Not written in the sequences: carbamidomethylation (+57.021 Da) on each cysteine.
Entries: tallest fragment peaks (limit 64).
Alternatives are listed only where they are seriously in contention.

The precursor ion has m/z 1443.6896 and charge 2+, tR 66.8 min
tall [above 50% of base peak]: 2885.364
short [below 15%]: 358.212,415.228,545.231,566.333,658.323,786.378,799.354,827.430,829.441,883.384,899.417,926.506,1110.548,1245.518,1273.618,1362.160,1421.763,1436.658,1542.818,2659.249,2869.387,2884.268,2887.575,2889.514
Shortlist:
  VQMDAIQNPLYGLVVFCTDCFGPNK (prob. 0.90)
Elemental formula: C128H196N32O38S3
Monoisotopic mass: 2885.3550 Da
Precursor error: +3.3 ppm
Matched intensity: 13%
Bond coverage: 10 of 24
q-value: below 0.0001
Taxon: Chryseobacterium nematophagum
Precursor neutral mass: 2885.365 Da
Residues the ladder does not order: V1-Q2, M3-A5, N8-L10, G12-V14, F16-F21, P23-K25
Peaks accounted for: 358.212 y3 | 415.228 y4 | 545.231 b5 | 658.323 b6 | 786.378 b7 | 883.384 b8-NH3 | 1110.548 b10 | 1245.518 y10 | 1273.618 b11 | 1542.818 b14 | 2659.249 y23

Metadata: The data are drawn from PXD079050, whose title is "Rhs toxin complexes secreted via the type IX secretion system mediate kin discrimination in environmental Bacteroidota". Sampled organism(s): Chryseobacterium nematophagum. Sample details: material: culture supernatant (secreted proteins); time: overnight culture; extract: TCA precipitation. The protease here was trypsin. Tandem mass spectra were obtained on timsTOF HT.